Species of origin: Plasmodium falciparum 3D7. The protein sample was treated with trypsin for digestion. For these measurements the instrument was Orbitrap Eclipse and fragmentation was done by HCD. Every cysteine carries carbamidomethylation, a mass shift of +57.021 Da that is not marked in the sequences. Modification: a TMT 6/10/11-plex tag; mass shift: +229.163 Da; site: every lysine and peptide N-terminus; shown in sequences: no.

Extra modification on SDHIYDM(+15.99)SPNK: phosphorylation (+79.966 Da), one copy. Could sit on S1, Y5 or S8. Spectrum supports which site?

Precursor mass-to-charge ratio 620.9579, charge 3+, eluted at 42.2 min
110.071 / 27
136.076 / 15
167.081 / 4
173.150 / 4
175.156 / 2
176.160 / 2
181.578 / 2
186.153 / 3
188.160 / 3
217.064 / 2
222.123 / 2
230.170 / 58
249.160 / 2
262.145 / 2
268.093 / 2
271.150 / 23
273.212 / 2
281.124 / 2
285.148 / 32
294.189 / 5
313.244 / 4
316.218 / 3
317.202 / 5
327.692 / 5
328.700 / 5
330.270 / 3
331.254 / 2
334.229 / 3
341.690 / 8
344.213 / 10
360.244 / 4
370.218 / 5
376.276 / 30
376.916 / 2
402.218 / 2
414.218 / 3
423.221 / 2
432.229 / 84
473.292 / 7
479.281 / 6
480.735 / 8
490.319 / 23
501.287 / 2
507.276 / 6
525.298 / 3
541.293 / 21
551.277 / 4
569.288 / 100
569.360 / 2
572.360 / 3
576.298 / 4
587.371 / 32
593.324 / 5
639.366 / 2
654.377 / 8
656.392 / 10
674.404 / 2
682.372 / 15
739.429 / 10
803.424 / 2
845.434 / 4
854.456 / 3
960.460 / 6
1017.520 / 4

The ions b6²⁺ at 480.735, b5 at 845.434 and b6 at 960.460 fit S8 and not Y5. It is S8, and not S1, that fits b3²⁺ at 285.148, b2 at 432.229 and b3 at 569.288. The modification is assigned to S8: SDHIYDM(+15.99)S(+79.97)PNK.

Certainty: 0.99
Fragment annotation:
110.071  imm H
136.076  imm Y
230.170  tag ion
285.148  b3²⁺
294.189  y3²⁺
317.202  b1
328.700  y4-H3PO4²⁺
341.690  b4²⁺
376.276  y1
402.218  y5-H3PO4²⁺
414.218  b2-H2O
423.221  b5²⁺
432.229  b2
473.292  y2-NH3
480.735  b6²⁺
490.319  y2
541.293  a3
551.277  b3-H2O
569.288  b3
569.360  y3-H2O
587.371  y3
654.377  a4
656.392  y4-H3PO4
682.372  b4
803.424  y5-H3PO4
845.434  b5
960.460  b6